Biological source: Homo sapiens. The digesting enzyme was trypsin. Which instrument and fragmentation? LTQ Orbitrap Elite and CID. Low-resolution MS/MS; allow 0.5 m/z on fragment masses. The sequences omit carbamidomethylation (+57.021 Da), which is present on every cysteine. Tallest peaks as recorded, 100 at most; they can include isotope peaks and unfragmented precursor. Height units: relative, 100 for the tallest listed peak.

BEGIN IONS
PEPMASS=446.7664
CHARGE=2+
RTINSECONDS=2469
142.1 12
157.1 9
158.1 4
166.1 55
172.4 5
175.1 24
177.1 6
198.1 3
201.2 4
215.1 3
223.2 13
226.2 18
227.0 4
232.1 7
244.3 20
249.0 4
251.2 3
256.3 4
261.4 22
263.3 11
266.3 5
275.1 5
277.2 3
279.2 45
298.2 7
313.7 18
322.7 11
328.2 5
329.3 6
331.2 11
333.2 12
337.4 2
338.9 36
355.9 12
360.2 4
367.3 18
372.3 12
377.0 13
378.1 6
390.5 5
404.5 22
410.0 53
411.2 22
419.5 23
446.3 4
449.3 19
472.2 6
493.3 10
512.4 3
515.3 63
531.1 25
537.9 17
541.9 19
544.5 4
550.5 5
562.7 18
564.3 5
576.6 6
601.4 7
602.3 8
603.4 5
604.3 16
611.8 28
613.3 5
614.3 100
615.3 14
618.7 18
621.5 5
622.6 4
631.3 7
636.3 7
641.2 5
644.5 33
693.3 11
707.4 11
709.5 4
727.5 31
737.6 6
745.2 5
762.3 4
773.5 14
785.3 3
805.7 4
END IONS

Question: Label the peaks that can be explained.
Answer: 166.1: b_1 | 226.2: y_2-H2O | 244.3: y_2 | 251.2: a_2 | 279.2: b_2 | 331.2: y_3 | 360.2: b_3-H2O | 449.3: b_4 | 515.3: y_5 | 614.3: y_6 | 615.3: y_6 isotope | 631.3: b_6-H2O | 709.5: y_7-H2O | 727.5: y_7

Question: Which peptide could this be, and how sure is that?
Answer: [+27.9949]-HLVALSPK
Posterior probability: 85%

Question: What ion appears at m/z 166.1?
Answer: At m/z 166.1: b_1, corresponding to the first residue (H), charge 1+.

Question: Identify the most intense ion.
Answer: m/z 614.3 is y_6: the last 6 residues (VALSPK), charge 1+.

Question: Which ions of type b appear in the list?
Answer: b1, b2 and b4.

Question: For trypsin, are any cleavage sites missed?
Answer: None were missed.